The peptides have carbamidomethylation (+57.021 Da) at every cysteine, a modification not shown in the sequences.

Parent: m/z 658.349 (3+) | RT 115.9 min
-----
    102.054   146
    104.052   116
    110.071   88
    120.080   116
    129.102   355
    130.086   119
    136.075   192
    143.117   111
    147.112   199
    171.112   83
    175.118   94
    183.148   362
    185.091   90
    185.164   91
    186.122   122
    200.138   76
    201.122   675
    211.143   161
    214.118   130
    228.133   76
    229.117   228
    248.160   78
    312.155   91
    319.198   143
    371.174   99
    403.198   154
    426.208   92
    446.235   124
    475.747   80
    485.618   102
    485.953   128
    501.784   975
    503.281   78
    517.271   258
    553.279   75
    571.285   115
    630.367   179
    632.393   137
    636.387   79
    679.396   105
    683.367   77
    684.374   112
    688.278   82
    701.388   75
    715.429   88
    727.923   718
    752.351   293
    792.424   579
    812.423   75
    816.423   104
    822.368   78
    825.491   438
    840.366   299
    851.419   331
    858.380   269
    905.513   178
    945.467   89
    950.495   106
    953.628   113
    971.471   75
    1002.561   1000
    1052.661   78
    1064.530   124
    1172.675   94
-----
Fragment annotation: y9 at 1002.56, y9++ at 501.78, a2 at 201.12, y7 at 792.42, internal-LP-CO at 183.15, y1-H2O at 129.10, b9-H2O at 840.37, b9 at 858.38, b2 at 229.12, y1 at 147.11, y8 at 905.51, internal-LP at 211.14, imm. E at 102.05, y3 at 319.20, y6 at 632.39, y1-NH3 at 130.09, internal-PICSL at 571.29, internal-PICSLI at 684.37, internal-GL-CO at 143.12, internal-PIC at 371.17, y11 at 1172.68, b3-H2O at 312.16, internal-GL at 171.11, b7 at 688.28, y2 at 248.16, internal-GLG at 228.13, b10 at 971.47
Call: DLTEGDGLGLPICSLIATK (confidence 99%)
Modifications: only the fixed ones | Chemical formula: C85H145N21O30S | Share of listed intensity explained: 56% | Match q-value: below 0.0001 | Precursor neutral mass: 1972.025 Da | Order taken from the database: D1-L2, T3-G7, S14-I16
Probable second peptide in the scan: TPVSQAVESMEDAIAAAER, charge 3, m/z 658.99; its peaks: y1 at 175.12, y4 at 446.24, y5 at 517.27, b7 at 683.37, y7 at 701.39, y8 at 816.42

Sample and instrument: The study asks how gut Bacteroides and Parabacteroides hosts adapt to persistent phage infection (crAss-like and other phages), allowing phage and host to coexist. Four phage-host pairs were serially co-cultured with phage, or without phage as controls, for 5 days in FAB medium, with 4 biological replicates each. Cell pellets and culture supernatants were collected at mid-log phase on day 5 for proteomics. The protease here was trypsin. The fragmentation method was HCD, and the measurements were made on Orbitrap Exploris 480.